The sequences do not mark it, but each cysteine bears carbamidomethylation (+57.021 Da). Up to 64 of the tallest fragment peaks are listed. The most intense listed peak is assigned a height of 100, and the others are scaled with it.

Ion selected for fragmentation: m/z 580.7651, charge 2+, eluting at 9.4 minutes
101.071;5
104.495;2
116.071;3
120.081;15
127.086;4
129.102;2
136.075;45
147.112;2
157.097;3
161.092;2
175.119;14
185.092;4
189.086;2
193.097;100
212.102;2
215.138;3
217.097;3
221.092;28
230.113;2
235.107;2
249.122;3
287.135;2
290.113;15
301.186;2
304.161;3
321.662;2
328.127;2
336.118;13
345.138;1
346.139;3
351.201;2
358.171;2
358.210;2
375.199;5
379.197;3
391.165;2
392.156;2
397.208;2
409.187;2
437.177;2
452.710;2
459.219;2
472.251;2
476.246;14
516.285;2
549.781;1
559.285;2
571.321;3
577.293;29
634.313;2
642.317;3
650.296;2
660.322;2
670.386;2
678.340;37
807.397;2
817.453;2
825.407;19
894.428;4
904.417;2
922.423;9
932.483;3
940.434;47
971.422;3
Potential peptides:
  GYS[Formyl]FTTTAER (highly likely, 90%)
Modifications: formylation on S3
Elemental formula: C50H73N13O19
Precursor error: +0.9 ppm
Share of listed intensity explained: 77%
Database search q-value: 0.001
Order not shown by the fragments: G1-Y2
Peaks accounted for:
101.071;5 [n/a]
104.495;2 [n/a]
116.071;3 [n/a]
120.081;15 [immonium F]
127.086;4 [n/a]
129.102;2 [n/a]
136.075;45 [immonium Y]
147.112;2 [n/a]
157.097;3 [n/a]
161.092;2 [n/a]
175.119;14 [y(1)]
185.092;4 [n/a]
189.086;2 [n/a]
193.097;100 [a(2)]
212.102;2 [n/a]
215.138;3 [n/a]
217.097;3 [n/a]
221.092;28 [b(2)]
230.113;2 [n/a]
235.107;2 [n/a]
249.122;3 [internal FT]
287.135;2 [y(2)-NH3]
290.113;15 [n/a]
301.186;2 [n/a]
304.161;3 [y(2)]
321.662;2 [n/a]
328.127;2 [n/a]
336.118;13 [b(3)]
345.138;1 [n/a]
346.139;3 [n/a]
351.201;2 [n/a]
358.171;2 [y(3)-NH3]
358.210;2 [n/a]
375.199;5 [y(3)]
379.197;3 [n/a]
391.165;2 [n/a]
392.156;2 [n/a]
397.208;2 [n/a]
409.187;2 [n/a]
437.177;2 [n/a]
452.710;2 [n/a]
459.219;2 [y(4)-NH3]
472.251;2 [n/a]
476.246;14 [y(4)]
516.285;2 [n/a]
549.781;1 [n/a]
559.285;2 [y(5)-H2O]
571.321;3 [n/a]
577.293;29 [y(5)]
634.313;2 [n/a]
642.317;3 [n/a]
650.296;2 [n/a]
660.322;2 [n/a]
670.386;2 [n/a]
678.340;37 [y(6)]
807.397;2 [y(7)-H2O]
817.453;2 [n/a]
825.407;19 [y(7)]
894.428;4 [n/a]
904.417;2 [n/a]
922.423;9 [y(8)-H2O]
932.483;3 [n/a]
940.434;47 [y(8)]
971.422;3 [n/a]

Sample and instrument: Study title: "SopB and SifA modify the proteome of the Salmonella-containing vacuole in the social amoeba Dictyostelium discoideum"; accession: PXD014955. Species listed for the study: Dictyostelium discoideum and Salmonella enterica subsp. enterica serovar Typhimurium str. 14028S. Vacuole-enriched fractions run on NuPAGE 4-12% gel, each lane cut into 10 slices, reduced, alkylated, in-gel trypsin digestion, C18 desalting; nano-LC (EASY-nLC 1000, 15 cm C18, 30 min gradient) on Q Exactive Plus, DDA top-10 HCD. Recorded for this sample: fraction: gel slice 6. Peptides were generated by digestion with trypsin. MS2 fragmentation method: HCD.